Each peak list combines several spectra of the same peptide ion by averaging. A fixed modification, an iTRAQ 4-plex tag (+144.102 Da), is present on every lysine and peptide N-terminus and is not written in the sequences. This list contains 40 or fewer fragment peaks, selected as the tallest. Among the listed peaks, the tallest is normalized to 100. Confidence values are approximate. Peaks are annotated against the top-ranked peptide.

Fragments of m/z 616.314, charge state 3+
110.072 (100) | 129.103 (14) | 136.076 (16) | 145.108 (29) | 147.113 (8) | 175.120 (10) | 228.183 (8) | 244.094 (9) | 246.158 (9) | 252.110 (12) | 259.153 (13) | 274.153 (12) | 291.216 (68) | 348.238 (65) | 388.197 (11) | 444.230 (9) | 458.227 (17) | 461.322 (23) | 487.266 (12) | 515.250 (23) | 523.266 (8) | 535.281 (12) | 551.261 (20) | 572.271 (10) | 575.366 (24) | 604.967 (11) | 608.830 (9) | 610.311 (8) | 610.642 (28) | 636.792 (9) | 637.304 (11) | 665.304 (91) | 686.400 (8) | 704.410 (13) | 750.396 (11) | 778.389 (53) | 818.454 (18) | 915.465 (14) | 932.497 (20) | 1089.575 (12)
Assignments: y1 291.216 | y2 348.238 | y3 461.322 | y4 575.366 | y5 704.410 | y6 818.454 | y7 932.497 | y8^2 535.281 | b1 274.153 | b2 388.197 | b3 551.261 | b4 665.304 | b5 778.389 | b6^2 458.227 | b7^2 515.250 | b8^2 572.271 | b9^2 636.792 | y5-18 686.400 | a1 246.158 | a3 523.266 | a4 637.304 | a5 750.396 | parent-18^3 610.311 | parent-17^3 610.642 | int. NE 244.094 | int. HN 252.110 | Imm-H 110.072 | Imm-Y 136.076 | tag ion 145.108
Rank 1: ENYNIHNNENIGK, probability 99%
Modified residues: only the fixed ones
Elemental formula: C73[13C]6H123N23[15N]2O26
Calculated mass: 1845.9213 Da
Order taken from the database: none

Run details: The material is from Plasmodium falciparum. Peptides were fragmented with HCD.